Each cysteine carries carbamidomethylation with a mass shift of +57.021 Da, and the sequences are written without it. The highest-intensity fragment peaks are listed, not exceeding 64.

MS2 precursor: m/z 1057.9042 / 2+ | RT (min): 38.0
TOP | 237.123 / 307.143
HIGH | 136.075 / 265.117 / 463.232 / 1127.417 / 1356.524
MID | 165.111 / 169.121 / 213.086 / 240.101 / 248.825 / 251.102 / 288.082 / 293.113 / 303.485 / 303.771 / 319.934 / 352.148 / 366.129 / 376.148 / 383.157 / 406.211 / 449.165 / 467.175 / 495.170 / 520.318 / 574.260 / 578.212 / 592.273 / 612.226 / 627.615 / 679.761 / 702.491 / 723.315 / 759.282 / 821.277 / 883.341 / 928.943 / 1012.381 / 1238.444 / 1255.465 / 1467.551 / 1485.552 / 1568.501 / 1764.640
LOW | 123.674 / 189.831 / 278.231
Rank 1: TYSDYETQDECMEGVCK
Conf.: confident
Not ruled out: none in contention
Elemental formula: C85H127N21O36S3 | Calculated mass: 2113.7915 Da | Precursor error: +1.1 ppm | Bond coverage: 14 of 16 | Source protein: Enhancer of rudimentary homolog (LOC116308959, A0A6P8J6D1) | Observed mass: 2113.794 Da | Residues whose order the peaks leave open: T1-Y2, C16-K17
Fragment matches: 136.075 (Imm-Y), 237.123 (a2), 251.102 (internal-YS), 265.117 (b2), 293.113 (internal-YE), 307.143 (y2), 352.148 (b3), 366.129 (internal-YSD), 406.211 (y3), 449.165 (b4-18), 463.232 (y4), 467.175 (b4), 495.170 (internal-SDYE), 574.260 (y5-18), 592.273 (y5), 612.226 (b5-18), 723.315 (y6), 759.282 (b6), 883.341 (y7), 1012.381 (y8), 1127.417 (y9), 1238.444 (y10-17), 1255.465 (y10), 1356.524 (y11), 1467.551 (y12-18), 1485.552 (y12)

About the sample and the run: Derived from Actinia fragacea. Experimental condition: material: nematocysts; extract: SDT buffer protein extract, trypsin digest. Digestion of the proteins employed trypsin. The experiment used Q Exactive HF as its mass spectrometer.